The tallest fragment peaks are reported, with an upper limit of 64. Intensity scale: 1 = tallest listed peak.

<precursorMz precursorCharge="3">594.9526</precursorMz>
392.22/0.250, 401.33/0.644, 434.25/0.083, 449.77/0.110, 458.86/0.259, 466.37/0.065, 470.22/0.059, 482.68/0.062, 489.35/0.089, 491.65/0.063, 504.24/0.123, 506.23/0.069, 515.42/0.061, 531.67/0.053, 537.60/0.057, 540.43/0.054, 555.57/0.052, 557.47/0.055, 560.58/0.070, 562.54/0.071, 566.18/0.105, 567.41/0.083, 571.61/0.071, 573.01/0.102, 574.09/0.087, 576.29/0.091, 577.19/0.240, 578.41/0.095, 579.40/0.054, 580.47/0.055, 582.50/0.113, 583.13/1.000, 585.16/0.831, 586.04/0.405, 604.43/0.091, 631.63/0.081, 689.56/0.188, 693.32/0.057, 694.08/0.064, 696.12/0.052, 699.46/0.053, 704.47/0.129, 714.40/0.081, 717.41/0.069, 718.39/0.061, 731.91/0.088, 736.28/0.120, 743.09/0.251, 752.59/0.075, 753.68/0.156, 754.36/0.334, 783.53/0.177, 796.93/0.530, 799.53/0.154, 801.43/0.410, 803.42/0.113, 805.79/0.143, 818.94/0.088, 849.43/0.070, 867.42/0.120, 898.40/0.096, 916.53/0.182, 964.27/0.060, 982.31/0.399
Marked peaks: {"y4": 489.35, "y6 +TN": 704.47, "y7 +P": 801.43, "y7 2+": 401.33, "y8 +D": 916.53, "y8 2+": 458.86, "y9 2+ +L": 515.42, "y14 2+": 805.79, "b5": 504.24, "b7 +SY": 754.36, "b8 +L": 867.42, "b8 2+": 434.25, "b9 +D": 982.31, "b10 2+ +P": 540.43, "b15 2+": 818.94, "y14-H2O 2+": 796.93, "b7-H2O": 736.28, "b8-H2O": 849.43}
Putative peptide: TASDESYLDPTNLQTK, 0.90
Mods: none | Elemental formula: C75H119N19O31 | Error: +2.3 ppm | Share of listed intensity explained: 38% | Backbone bonds with an ion: 8 of 15 | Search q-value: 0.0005 | Protein match: Spectrin alpha chain (CGI_10025721, K1R401) | Protein positions: 608-623 | Taxon: Magallana gigas | Precursor neutral mass: 1781.836 Da | Stretches of unproven order: T1-A2, S3-E5, S6-Y7, T11-N12, L13-T15

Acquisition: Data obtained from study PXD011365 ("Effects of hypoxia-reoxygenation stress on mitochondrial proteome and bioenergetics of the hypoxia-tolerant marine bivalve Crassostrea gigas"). The sample was taken from Magallana gigas. The sample was digested using trypsin. Fragmentation was done with CID. Fragment m/z values are accurate only to about 0.5.